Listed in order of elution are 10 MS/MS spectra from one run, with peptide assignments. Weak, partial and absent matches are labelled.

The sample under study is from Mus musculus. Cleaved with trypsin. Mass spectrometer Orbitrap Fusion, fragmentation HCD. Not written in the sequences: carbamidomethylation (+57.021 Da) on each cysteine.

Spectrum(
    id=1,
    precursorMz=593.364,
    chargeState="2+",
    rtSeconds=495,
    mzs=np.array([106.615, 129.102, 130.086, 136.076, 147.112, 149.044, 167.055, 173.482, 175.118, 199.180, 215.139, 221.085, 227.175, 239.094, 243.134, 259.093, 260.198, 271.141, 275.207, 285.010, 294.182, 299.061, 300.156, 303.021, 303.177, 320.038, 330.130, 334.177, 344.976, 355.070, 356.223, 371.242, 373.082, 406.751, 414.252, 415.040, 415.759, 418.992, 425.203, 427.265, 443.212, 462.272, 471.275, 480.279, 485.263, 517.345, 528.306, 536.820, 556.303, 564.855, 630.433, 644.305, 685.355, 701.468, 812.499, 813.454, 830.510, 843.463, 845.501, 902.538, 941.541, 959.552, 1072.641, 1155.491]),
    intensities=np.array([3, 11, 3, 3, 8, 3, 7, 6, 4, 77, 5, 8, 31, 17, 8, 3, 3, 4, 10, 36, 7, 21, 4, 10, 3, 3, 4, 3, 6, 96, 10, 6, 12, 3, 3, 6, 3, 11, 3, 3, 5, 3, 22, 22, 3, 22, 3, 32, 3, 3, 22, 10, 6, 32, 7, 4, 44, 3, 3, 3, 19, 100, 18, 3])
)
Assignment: LLEEALK[GG]KK - favoured, 75%; LLEEALKK[GG]K - outside chance, 20%
The site of the modification is ambiguous.
Peak assignments under the best match:
y1	147.112
y2	275.207
y3	517.345
y4	630.433
y5	701.468
y6	830.510
y6^2	415.759
y7	959.552
y7^2	480.279
y8	1072.641
y8^2	536.820
b2	227.175
b3	356.223
b4	485.263
b5	556.303
y1-18	129.102
y1-17	130.086
y6-18	812.499
y6-18^2	406.751
y7-18	941.541
y7-18^2	471.275
y8-17^2	528.306
a2	199.180
int. LE-28	215.139
int. LE	243.134
int. EE	259.093
int. EEA	330.130
int. K[GG]K	371.242
int. ALK[GG]	427.265
int. LEEA	443.212

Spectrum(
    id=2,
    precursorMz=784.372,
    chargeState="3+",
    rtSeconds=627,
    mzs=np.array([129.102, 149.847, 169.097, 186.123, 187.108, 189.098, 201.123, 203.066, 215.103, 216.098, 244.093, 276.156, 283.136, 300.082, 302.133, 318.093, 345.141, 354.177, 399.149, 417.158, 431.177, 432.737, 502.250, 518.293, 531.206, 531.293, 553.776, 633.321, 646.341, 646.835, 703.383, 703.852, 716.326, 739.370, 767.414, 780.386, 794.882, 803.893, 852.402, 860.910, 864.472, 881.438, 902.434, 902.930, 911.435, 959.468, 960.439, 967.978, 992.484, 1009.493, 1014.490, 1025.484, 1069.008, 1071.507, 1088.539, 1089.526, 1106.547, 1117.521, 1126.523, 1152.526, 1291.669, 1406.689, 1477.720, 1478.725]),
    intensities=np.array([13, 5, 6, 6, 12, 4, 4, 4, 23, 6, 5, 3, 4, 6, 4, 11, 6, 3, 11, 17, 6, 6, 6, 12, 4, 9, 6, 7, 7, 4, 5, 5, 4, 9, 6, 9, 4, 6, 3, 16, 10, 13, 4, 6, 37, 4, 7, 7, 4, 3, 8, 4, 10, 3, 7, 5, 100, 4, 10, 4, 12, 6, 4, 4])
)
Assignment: VDSDITNEADGKPQTFDK[GG]EK - secure, 99%
Calculated mass: 2350.0925 Da
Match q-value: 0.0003
Peak assignments:
y2	276.156
y3	518.293
y4	633.321
y5	780.386
y6	881.438
y7	1009.493
y8	1106.547
y8^2	553.776
y10	1291.669
y10^2	646.341
y11	1406.689
y11^2	703.852
y12	1477.720
y12^2	739.370
y13^2	803.893
y14^2	860.910
y15^2	911.435
y16^2	967.978
y17^2	1025.484
y18^2	1069.008
y19^2	1126.523
b2	215.103
b3	302.133
b4	417.158
y1-18	129.102
y7-17	992.484
y8-18	1088.539
y8-17	1089.526
y13-18^2	794.882
y14-17^2	852.402
y15-18^2	902.434
y15-17^2	902.930
y16-17^2	959.468
y19-18^2	1117.521
b4-18	399.149
a2	187.108
int. GK	186.123
int. DS	203.066
int. TN	216.098
int. NE	244.093
int. DSD-18	300.082
int. DSD	318.093
int. TNE	345.141
int. DSDI	431.177
y12 13C	1478.725

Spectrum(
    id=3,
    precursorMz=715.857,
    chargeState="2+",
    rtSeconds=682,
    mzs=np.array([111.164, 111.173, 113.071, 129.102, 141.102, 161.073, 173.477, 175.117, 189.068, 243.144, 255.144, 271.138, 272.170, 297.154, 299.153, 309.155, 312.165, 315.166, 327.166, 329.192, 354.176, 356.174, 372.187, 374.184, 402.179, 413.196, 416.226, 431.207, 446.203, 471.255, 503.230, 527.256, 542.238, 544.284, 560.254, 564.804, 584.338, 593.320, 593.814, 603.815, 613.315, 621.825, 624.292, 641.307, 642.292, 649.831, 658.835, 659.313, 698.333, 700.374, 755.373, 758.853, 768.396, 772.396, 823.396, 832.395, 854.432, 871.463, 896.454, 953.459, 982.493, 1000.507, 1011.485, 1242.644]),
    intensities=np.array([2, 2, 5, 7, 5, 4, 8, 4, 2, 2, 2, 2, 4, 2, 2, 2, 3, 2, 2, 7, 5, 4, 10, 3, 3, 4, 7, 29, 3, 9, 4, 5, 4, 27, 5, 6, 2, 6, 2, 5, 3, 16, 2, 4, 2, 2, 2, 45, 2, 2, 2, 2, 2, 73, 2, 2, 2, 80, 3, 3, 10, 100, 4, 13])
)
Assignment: GMK[GG]EVLDQSGPR - secure, 99%
Calculated mass: 1429.6984 Da
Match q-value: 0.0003
Peak assignments:
y1	175.117
y2	272.170
y3	329.192
y4	416.226
y5	544.284
y8	871.463
y9	1000.507
y10	1242.644
y10^2	621.825
b2	189.068
b3	431.207
b4	560.254
b5	659.313
b6	772.396
y2-17	255.144
y3-17	312.165
y5-17	527.256
y8-17	854.432
y9-18	982.493
y10-17^2	613.315
b3-18	413.196
b4-18	542.238
b5-18	641.307
b5-17	642.292
b6-17	755.373
a2	161.073
int. K[GG]E-18	354.176
int. K[GG]E	372.187
int. MK[GG]	374.184
int. K[GG]EV	471.255
int. MK[GG]E	503.230
int. K[GG]EVL	584.338

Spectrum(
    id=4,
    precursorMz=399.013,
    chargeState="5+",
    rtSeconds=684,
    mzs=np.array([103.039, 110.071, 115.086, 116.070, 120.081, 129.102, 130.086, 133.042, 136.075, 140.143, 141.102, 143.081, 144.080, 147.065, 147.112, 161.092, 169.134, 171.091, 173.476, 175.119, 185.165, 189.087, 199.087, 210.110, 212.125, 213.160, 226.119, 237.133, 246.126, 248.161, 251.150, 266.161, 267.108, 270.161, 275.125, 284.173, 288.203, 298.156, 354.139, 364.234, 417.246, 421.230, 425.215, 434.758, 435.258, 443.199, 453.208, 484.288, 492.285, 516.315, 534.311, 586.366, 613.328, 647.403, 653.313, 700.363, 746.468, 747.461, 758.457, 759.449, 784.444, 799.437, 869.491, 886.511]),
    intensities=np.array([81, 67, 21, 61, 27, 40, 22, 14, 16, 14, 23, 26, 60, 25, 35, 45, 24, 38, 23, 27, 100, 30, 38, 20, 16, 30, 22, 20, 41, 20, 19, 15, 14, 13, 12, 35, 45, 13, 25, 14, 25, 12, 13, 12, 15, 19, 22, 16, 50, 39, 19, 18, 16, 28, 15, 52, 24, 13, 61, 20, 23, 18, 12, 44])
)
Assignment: VCLLHEK[GG]TPVSEHVTK - probable, 85%; something unlisted - outside chance, 15%
Calculated mass: 1990.0306 Da
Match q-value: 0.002
Peak assignments:
y1	147.112
y2	248.161
y4	484.288
y5	613.328
y6	700.363
y7	799.437
y1-18	129.102
y1-17	130.086
y2-17^2	116.070
immonium H	110.071
immonium C(cam)	133.042

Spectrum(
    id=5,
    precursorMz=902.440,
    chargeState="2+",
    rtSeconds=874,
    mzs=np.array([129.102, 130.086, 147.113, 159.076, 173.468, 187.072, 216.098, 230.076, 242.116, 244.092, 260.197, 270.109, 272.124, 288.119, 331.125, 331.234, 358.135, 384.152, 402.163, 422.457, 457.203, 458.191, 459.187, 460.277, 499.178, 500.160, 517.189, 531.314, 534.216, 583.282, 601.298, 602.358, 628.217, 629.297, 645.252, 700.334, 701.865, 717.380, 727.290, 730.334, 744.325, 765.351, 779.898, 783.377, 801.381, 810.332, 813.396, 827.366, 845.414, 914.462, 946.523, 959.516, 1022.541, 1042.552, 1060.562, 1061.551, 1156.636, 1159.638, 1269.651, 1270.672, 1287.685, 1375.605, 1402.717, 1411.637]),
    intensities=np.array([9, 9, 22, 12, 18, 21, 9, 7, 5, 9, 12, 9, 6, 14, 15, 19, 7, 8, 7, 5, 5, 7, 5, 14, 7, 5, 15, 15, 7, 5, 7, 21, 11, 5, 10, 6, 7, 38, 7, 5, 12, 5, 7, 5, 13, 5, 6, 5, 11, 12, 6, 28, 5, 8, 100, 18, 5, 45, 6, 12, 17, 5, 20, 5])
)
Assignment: DATNDQVTK[GG]DAAEAIK - secure, 99%
Calculated mass: 1802.8646 Da
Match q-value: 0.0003
Peak assignments:
y1	147.113
y2	260.197
y3	331.234
y4	460.277
y5	531.314
y6	602.358
y7	717.380
y8	959.516
y9	1060.562
y10	1159.638
y11	1287.685
y12	1402.717
y12^2	701.865
b2	187.072
b3	288.119
b4	402.163
b5	517.189
b6	645.252
b7	744.325
y1-18	129.102
y1-17	130.086
y9-18	1042.552
y11-17	1270.672
b3-18	270.109
b4-18	384.152
b5-18	499.178
b5-17	500.160
b6-17	628.217
b7-17	727.290
a2	159.076
int. TN	216.098
int. ND	230.076
int. DQ	244.092
int. AAE	272.124
int. TND	331.125
int. NDQ	358.135
int. NDQV	457.203
int. TNDQ	459.187

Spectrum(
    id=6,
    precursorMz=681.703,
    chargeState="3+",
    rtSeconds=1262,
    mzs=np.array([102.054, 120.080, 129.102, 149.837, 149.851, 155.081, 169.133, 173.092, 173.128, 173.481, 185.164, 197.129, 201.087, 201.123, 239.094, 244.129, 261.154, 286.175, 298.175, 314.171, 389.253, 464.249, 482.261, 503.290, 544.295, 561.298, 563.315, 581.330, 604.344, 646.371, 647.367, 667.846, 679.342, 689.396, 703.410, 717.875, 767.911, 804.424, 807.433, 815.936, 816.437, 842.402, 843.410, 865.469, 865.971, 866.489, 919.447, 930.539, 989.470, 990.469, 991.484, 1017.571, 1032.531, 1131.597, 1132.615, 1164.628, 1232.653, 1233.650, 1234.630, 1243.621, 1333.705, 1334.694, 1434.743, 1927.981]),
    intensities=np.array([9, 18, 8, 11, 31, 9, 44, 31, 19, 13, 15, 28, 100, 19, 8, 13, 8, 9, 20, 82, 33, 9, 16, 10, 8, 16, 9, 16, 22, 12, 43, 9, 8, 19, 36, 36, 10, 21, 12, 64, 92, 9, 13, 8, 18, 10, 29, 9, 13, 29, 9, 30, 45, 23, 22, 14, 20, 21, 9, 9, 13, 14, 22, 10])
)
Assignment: AEIVPVTTTVLDDKGDK[GG]K - probable, 95%
Calculated mass: 2042.0895 Da
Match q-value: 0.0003
Peak assignments:
y2	389.253
y4	561.298
y5	689.396
y6	804.424
y7	919.447
y8	1032.531
y9	1131.597
y10	1232.653
y11	1333.705
y12	1434.743
y12^2	717.875
y14^2	815.936
y15^2	865.469
b2	201.087
b3	314.171
y1-18	129.102
y3-17^2	244.129
a2	173.092
a3	286.175
int. VP-28	169.133
int. VT-28	173.128
int. VP	197.129
int. VT	201.123
int. PVT	298.175
immonium E	102.054
y14^2 13C	816.437
y10 13C	1233.650

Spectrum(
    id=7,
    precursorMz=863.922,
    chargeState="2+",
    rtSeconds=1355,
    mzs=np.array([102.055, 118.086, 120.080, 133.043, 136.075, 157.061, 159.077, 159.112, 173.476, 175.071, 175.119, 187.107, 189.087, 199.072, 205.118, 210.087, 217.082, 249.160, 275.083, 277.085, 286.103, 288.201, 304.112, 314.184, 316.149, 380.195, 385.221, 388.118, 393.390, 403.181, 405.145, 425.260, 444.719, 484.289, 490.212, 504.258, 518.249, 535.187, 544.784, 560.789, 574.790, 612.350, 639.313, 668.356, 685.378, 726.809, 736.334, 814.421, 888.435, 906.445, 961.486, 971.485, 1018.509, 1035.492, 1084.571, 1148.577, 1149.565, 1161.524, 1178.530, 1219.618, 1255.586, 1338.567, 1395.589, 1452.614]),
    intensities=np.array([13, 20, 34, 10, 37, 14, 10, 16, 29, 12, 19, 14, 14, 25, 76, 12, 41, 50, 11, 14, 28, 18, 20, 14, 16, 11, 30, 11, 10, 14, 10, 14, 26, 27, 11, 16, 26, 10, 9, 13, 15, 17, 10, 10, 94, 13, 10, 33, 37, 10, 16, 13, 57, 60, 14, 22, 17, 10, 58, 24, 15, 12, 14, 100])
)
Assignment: K[GG]AAVQM[Oxidation]EFLASSESV - secure, 99%
Calculated mass: 1725.8244 Da
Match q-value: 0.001
Peak assignments:
y1	118.086
y2	205.118
b2	314.184
b3	385.221
b4	484.289
b5	612.350
b7	888.435
b7^2	444.719
b8	1035.492
b8^2	518.249
b9	1148.577
b9^2	574.790
b10	1219.618
y2-18	187.107
y3-18	316.149
y4-18	403.181
y5-18	490.212
int. SSE-18	286.103
int. SSE	304.112
int. QM[Oxidation]E	405.145
immonium E	102.055
immonium F	120.080

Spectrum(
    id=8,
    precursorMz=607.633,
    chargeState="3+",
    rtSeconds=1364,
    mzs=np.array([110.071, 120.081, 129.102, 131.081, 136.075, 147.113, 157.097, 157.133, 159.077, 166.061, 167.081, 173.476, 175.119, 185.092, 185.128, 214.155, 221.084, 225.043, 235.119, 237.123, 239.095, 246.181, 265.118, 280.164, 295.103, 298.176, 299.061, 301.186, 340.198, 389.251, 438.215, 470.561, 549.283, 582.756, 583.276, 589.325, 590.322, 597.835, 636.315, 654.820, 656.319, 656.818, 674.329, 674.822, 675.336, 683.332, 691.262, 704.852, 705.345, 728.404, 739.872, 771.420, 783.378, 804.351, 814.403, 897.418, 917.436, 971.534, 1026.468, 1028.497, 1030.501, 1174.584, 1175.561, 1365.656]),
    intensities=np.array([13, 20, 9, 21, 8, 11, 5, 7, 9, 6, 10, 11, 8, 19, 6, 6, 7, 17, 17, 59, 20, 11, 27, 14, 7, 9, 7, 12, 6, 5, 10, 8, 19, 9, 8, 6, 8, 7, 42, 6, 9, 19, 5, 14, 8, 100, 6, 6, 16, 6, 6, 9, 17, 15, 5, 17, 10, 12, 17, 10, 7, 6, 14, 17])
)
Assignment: SAPSIPK[GG]ENFSCLTR - probable, 90%
Calculated mass: 1819.8887 Da
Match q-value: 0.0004
Peak assignments:
y1	175.119
y3	389.251
y4	549.283
y5	636.315
y6	783.378
y7	897.418
y8	1026.468
y10	1365.656
y10^2	683.332
y11^2	739.872
b2	159.077
y10-18^2	674.329
y10-17^2	674.822
a2	131.081
int. PSI-18	280.164
int. PSI	298.176
immonium F	120.081

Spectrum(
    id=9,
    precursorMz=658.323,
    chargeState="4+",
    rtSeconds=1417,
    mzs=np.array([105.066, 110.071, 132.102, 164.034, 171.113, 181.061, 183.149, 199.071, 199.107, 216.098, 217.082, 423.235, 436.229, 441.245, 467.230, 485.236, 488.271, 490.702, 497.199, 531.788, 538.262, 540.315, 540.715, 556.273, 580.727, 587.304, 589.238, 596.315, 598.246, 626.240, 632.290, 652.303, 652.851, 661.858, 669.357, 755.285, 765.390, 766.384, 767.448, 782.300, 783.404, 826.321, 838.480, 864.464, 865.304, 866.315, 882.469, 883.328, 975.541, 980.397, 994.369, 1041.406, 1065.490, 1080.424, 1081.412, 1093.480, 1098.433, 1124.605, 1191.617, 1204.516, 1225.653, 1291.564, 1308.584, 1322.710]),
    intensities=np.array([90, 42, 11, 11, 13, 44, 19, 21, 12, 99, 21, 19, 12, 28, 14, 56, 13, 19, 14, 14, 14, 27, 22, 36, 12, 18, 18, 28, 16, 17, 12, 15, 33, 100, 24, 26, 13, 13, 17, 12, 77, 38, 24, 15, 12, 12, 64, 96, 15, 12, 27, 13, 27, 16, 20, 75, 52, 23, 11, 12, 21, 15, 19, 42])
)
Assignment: SQTEEHEEAGPLPTK[GG]VNLAHSEI - secure, 99%
Calculated mass: 2629.2620 Da
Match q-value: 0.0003
Peak assignments:
y1	132.102
y4	485.236
y5	556.273
y6	669.357
y7	783.404
y8	882.469
y9	1124.605
y10	1225.653
y11	1322.710
y11^2	661.858
b2	216.098
b9	1041.406
b10	1098.433
b11^2	598.246
y4-18	467.230
y5-18	538.262
y7-18	765.390
y8-18	864.464
y11-18^2	652.851
b2-17	199.071
b10-18	1080.424
b10-17	1081.412
b10-18^2	540.715
b11-18^2	589.238
int. PT-28	171.113
int. PT	199.107
int. SE	217.082
int. PTK[GG]-18	423.235
int. NLAH	436.229
int. PTK[GG]	441.245
int. TEEH	497.199
int. PTK[GG]V	540.315
immonium H	110.071

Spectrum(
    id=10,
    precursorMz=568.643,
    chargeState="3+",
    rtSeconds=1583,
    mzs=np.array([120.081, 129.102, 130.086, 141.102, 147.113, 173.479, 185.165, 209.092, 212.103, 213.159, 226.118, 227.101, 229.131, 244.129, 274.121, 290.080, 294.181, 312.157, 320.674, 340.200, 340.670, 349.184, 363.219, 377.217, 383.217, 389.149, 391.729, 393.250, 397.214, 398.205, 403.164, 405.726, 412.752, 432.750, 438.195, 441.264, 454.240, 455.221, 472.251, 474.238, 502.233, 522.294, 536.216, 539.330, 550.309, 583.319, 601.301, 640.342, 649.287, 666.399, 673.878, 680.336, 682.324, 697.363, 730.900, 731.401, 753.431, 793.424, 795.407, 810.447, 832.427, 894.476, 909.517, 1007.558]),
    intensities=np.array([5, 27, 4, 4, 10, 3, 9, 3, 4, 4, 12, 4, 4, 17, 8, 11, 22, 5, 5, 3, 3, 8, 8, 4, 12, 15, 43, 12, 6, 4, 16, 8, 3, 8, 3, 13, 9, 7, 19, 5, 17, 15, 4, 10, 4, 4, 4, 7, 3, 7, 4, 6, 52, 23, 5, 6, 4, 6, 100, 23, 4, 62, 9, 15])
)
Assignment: KDPNK[GG]LVLCEVFK - secure, 99%
Calculated mass: 1702.9076 Da
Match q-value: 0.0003
Peak assignments:
y1	147.113
y2	294.181
y3	393.250
y4	522.294
y5	682.324
y6	795.407
y6^2	398.205
y7	894.476
y8	1007.558
y11^2	730.900
b2	244.129
b4	455.221
b5	697.363
b5^2	349.184
b6	810.447
b6^2	405.726
b7	909.517
y1-18	129.102
y1-17	130.086
b2-18	226.118
b2-17	227.101
b4-17	438.195
b5-17	680.336
b5-17^2	340.670
b6-17	793.424
b6-17^2	397.214
int. LV-28	185.165
int. PN	212.103
int. LV	213.159
int. LC	274.121
int. CE	290.080
int. CEV	389.149
int. LCE	403.164
int. PNK[GG]	454.240
int. VLCE	502.233
int. CEVF	536.216
immonium F	120.081
y11^2 13C	731.401